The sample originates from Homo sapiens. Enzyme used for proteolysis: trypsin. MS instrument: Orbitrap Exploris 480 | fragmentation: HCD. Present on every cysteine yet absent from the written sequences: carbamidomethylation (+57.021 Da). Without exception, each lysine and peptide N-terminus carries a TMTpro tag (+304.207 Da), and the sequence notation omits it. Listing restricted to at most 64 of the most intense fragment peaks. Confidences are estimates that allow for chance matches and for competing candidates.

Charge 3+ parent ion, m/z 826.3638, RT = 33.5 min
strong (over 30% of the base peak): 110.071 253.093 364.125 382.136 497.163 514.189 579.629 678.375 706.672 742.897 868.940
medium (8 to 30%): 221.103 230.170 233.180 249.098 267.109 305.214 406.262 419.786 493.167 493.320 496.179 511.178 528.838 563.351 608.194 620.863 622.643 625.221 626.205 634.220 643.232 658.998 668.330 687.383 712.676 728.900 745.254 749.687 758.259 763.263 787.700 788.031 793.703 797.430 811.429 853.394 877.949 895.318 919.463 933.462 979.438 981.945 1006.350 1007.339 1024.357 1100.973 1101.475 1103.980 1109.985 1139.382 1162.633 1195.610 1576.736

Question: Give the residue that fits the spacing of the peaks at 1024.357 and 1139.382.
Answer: Here the gap is 115.025, a match for aspartate (D) with its residue mass of 115.027.

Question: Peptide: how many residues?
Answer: The peptide has 15 residues.

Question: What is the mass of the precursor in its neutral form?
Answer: The value is 2476.070 Da, the product of (m/z − 1.00728) and 3.

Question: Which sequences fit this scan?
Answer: TKFAS[Phospho]DDEHDEHDEN, probability 0.99

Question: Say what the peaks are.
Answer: y(4) 514.189, y(5) 643.232, y(6) 758.259, y(7) 895.318, y(8) 1024.357, y(9) 1139.382, b(1) 406.262, b(2)^2 419.786, b(3)^2 493.320, b(4)^2 528.838, y(4)-H2O 496.179, y(4)-NH3 497.163, y(5)-H2O 625.221, y(5)-NH3 626.205, y(8)-H2O 1006.350, y(8)-NH3 1007.339, b(5)-H3PO4^2 563.351, b(6)-H3PO4^2 620.863, b(7)-H3PO4^2 678.375, b(8)-H3PO4^2 742.897, b(9)-H3PO4^2 811.429, b(10)-H3PO4^2 868.940, b(11)-H3PO4^2 933.462, precursor-H3PO4^3 793.703, internal EH-H2O 249.098, internal HD 253.093, internal EH 267.109, internal DEH-H2O 364.125, internal DEH 382.136, internal EHDE 511.178, imm. H 110.071, intact tag 305.214

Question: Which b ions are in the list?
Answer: b1, b2, b3 and b4.

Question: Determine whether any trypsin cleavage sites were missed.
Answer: After K2; 1 in total.